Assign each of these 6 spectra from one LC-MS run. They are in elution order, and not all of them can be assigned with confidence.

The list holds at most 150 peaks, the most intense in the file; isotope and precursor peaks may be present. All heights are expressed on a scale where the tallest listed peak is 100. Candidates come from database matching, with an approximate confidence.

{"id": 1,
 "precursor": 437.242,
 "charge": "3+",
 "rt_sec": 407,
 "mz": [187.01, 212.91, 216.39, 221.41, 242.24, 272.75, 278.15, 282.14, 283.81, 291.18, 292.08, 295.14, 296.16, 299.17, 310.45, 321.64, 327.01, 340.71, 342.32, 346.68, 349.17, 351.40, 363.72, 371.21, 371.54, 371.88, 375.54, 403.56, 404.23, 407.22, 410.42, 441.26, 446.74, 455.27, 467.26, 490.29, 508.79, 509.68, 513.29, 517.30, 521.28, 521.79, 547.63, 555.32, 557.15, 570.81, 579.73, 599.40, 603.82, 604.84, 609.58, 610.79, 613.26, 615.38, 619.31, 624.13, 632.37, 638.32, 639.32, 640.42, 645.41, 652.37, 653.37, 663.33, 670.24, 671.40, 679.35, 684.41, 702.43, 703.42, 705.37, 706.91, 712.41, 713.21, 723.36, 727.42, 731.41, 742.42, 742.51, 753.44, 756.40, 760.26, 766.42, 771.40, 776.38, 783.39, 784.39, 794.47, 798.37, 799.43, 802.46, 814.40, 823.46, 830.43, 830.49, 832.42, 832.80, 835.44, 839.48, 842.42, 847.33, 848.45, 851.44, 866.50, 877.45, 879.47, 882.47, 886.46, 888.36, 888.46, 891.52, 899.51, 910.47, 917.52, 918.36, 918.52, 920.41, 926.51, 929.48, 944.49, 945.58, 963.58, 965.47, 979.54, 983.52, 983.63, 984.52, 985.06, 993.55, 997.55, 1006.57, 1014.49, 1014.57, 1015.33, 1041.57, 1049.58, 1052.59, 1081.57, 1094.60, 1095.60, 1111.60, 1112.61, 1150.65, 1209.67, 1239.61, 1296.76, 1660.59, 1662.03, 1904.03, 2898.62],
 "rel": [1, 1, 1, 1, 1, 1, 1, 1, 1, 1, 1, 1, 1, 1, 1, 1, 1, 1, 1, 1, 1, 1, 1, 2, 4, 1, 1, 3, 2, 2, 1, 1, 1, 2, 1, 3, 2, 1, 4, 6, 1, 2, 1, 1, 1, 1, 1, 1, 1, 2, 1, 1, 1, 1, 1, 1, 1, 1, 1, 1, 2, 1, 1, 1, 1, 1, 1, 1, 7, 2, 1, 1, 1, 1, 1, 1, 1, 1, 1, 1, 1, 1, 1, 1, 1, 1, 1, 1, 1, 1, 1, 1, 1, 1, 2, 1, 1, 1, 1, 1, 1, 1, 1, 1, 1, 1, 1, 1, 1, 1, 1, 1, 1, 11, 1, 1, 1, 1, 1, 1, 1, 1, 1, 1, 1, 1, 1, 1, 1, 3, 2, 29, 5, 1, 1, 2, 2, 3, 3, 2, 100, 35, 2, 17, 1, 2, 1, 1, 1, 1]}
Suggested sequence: unassigned

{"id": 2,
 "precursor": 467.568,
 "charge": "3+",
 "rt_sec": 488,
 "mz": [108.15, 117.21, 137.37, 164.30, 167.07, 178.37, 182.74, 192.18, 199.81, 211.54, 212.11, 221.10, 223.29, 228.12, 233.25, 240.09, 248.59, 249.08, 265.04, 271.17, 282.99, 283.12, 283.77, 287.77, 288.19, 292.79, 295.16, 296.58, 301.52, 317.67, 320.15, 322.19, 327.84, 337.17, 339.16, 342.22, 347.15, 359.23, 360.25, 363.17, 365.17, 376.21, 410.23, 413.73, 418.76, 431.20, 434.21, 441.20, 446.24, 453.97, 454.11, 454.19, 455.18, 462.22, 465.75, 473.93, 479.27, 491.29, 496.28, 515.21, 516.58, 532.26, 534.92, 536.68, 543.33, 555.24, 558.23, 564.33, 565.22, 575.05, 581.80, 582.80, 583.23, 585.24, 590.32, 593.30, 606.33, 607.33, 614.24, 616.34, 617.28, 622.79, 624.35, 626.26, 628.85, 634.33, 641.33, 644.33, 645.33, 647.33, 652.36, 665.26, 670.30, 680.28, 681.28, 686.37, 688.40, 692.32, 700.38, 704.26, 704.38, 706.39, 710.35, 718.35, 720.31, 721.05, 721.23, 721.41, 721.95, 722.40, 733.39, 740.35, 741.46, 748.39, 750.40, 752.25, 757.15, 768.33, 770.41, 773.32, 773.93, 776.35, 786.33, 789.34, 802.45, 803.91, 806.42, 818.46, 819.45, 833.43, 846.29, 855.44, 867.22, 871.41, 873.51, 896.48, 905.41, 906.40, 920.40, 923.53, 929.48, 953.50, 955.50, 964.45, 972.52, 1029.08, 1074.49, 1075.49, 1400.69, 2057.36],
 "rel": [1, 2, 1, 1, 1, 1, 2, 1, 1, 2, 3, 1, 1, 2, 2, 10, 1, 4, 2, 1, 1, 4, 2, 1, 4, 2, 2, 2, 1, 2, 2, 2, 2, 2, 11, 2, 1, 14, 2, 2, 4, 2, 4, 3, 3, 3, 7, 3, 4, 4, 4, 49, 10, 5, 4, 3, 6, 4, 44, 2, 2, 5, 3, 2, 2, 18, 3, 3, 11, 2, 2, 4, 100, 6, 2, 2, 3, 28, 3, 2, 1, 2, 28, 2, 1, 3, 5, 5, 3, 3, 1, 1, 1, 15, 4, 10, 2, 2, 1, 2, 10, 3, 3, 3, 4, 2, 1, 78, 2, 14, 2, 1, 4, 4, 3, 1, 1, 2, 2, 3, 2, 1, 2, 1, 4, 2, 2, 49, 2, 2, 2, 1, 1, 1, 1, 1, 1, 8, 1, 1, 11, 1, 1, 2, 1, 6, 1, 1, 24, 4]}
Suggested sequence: unidentified

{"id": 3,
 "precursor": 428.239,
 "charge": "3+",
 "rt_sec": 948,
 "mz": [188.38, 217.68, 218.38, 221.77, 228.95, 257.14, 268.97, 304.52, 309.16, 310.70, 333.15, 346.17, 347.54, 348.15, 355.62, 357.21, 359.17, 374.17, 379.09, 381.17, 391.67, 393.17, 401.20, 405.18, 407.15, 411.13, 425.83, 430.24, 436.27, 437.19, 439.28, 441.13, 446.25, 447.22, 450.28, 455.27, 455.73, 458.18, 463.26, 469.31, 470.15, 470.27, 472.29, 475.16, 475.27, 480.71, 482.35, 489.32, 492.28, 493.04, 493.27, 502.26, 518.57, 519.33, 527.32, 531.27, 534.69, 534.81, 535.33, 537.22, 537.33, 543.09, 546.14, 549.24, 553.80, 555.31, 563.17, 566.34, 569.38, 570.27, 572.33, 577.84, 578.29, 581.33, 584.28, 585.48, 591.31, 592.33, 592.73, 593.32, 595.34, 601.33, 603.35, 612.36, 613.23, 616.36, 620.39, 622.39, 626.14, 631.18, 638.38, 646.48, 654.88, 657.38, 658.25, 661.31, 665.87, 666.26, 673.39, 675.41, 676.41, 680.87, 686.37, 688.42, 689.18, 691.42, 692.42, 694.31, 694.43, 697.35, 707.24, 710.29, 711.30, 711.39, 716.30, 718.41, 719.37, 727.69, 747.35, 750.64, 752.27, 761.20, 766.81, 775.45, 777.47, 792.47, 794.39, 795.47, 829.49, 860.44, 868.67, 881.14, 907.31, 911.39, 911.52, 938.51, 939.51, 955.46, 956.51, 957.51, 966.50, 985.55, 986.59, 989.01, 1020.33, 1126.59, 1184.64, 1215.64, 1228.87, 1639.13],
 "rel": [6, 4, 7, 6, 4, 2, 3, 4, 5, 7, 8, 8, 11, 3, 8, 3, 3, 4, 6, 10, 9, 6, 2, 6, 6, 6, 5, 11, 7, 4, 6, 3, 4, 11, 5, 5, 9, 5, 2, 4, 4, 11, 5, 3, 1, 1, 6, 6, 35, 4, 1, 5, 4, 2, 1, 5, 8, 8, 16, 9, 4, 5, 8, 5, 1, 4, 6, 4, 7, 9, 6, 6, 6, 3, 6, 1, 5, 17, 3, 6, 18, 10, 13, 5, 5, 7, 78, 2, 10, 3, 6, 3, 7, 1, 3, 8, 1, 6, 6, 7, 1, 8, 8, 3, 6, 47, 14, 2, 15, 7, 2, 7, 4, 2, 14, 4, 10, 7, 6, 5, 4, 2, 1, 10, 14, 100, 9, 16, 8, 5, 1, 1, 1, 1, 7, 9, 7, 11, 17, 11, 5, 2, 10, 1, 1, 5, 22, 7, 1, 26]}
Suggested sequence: VDLYTAKGLFR
Estimated confidence: firm, 98%
Other candidates: none found
PTMs: none; Molecular formula: C60H95N15O16
Peak assignments: y7 792.47, y5 620.39, y6 691.42, y4 492.28, y10^2 592.33, y7-NH3 775.45, y8-NH3 938.51, y9^2 534.81, y5^2 310.70, y8-NH3+i 939.51, y4-NH3 475.27

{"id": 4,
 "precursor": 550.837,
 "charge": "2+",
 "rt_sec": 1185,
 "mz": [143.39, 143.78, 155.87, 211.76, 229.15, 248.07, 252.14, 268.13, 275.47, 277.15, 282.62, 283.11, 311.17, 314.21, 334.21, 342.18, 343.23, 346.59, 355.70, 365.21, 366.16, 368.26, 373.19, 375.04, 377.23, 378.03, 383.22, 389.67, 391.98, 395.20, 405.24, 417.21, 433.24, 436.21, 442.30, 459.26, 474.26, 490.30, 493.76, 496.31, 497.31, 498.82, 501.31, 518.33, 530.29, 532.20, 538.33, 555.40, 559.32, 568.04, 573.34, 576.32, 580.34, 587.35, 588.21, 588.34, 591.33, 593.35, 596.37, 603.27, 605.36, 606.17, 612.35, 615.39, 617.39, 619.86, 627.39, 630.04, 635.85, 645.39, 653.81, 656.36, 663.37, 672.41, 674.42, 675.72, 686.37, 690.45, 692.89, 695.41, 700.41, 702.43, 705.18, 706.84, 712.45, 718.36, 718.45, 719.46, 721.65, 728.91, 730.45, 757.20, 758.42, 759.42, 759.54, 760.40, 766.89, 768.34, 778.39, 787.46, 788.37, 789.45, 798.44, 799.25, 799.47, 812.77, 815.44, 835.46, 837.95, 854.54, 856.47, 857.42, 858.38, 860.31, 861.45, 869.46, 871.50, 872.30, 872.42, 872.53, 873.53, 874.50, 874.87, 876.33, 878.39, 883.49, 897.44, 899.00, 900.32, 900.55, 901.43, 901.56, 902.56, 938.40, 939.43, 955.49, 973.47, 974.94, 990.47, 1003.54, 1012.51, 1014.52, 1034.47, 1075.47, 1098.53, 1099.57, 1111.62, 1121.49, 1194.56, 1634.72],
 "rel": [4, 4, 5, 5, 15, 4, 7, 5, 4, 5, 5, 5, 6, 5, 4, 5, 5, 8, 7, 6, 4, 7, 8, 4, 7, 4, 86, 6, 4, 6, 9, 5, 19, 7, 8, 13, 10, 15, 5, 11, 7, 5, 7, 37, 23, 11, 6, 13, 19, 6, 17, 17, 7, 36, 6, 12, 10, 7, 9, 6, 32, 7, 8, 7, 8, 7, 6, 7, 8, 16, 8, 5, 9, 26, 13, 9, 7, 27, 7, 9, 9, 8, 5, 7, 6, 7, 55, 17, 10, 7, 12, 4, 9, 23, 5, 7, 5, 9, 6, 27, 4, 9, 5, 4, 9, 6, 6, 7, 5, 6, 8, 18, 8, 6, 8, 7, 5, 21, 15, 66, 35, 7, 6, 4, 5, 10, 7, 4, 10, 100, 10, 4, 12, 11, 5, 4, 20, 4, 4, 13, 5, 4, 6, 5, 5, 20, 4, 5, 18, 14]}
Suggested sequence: TVIKYLPGPL
Estimated confidence: tentative, 50%
Other candidates: TVLKYLPGPL - tentative, 50%
The I/L forms fit the peaks equally well.
Peak assignments under the best match: y8 900.55, y4 383.22, b8 872.53, b6 718.45, int. IKYL 518.33, b5-H2O 587.35, b8+i 873.53, b5 605.36, y7 787.46, b6+i 719.46, y2 229.15, b5-NH3 588.34, y5 496.31, int. IKY 405.24, b4 442.30, y5+i 497.31, y4-H2O 365.21, b3 314.21

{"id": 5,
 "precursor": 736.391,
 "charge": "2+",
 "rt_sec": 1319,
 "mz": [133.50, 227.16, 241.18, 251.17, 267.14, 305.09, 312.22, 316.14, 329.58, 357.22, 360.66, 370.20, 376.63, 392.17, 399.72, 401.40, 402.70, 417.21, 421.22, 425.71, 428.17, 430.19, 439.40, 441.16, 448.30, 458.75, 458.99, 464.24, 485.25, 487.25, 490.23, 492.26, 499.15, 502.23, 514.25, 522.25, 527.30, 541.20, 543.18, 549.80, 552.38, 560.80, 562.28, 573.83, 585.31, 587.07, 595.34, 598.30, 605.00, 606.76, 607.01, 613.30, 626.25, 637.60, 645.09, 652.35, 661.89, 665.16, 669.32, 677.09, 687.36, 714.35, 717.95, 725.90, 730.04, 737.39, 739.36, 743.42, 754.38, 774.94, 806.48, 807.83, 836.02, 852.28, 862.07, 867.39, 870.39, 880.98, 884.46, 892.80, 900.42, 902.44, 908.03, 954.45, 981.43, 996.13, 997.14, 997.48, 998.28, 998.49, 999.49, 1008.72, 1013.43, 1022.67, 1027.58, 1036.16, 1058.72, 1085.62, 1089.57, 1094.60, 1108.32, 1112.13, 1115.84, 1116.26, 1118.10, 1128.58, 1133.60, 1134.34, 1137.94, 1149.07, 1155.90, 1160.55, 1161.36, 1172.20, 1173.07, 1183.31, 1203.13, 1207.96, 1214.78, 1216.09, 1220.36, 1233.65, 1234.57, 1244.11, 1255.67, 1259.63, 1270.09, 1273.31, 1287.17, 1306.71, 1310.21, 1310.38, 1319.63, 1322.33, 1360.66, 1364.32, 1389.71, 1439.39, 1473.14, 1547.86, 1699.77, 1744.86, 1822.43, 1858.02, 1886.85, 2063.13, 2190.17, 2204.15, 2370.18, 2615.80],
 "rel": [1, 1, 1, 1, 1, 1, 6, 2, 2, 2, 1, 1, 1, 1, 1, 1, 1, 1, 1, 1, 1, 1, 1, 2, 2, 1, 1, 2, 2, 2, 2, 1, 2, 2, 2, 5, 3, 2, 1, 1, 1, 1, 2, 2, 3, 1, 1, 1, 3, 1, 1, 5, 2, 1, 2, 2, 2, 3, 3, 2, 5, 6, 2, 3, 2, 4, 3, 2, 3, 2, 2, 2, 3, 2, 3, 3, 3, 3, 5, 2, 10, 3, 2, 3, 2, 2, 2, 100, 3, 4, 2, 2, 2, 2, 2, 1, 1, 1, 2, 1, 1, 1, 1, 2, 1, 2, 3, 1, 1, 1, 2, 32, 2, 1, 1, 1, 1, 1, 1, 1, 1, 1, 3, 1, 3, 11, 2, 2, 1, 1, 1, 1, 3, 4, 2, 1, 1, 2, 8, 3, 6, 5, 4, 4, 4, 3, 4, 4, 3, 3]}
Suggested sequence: LVVYPWTQRYF
Estimated confidence: firm, 99%
Other candidates: none found
PTMs: none; Molecular formula: C74H102N16O16
Peak assignments: y7 997.48, y8 1160.55, y9 1259.63, y6 900.42, b3 312.22, y5 714.35, y4 613.30, y7+i 998.49, y7-H2O^2 490.23, y7+2i 999.49, y3 485.25

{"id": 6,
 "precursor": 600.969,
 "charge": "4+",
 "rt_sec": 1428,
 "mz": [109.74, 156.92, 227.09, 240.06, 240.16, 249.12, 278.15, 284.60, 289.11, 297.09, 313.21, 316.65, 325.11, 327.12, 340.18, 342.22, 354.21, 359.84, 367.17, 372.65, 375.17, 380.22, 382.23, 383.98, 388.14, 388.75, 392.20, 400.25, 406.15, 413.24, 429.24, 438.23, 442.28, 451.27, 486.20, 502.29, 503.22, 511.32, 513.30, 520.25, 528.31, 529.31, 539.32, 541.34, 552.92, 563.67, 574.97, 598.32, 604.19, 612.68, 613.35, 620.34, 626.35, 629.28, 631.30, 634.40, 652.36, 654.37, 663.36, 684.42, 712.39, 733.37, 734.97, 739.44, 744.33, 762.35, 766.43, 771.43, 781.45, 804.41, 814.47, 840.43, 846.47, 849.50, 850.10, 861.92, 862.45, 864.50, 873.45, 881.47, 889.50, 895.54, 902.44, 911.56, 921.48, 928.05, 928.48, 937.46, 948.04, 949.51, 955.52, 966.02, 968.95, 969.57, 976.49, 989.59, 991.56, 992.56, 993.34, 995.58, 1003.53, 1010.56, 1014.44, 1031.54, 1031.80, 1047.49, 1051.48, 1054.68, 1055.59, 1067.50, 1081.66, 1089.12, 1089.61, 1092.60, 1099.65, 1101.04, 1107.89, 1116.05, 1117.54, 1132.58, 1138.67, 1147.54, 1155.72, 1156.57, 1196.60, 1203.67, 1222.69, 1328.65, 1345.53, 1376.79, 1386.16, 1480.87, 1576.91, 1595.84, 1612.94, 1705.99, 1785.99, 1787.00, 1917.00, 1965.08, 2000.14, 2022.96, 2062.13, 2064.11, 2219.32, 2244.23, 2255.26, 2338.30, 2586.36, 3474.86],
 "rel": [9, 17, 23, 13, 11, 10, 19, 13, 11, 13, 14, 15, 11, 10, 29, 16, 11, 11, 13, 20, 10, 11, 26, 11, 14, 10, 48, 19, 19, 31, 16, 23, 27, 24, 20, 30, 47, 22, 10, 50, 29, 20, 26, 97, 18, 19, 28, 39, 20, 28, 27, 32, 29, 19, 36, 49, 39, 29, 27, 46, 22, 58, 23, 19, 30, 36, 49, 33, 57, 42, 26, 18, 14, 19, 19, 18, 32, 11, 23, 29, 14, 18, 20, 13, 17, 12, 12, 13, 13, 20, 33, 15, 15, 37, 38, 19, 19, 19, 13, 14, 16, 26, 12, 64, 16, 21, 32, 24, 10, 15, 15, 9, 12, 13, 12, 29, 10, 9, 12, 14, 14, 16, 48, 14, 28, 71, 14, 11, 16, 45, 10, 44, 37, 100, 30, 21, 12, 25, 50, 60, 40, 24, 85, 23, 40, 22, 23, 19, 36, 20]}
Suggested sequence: no peptide assigned

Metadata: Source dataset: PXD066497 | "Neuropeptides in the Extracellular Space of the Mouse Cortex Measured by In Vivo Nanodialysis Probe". The biological material was derived from Mus musculus. A protease was not used on the sample before the peptides were measured. Instrument of acquisition: timsTOF Pro.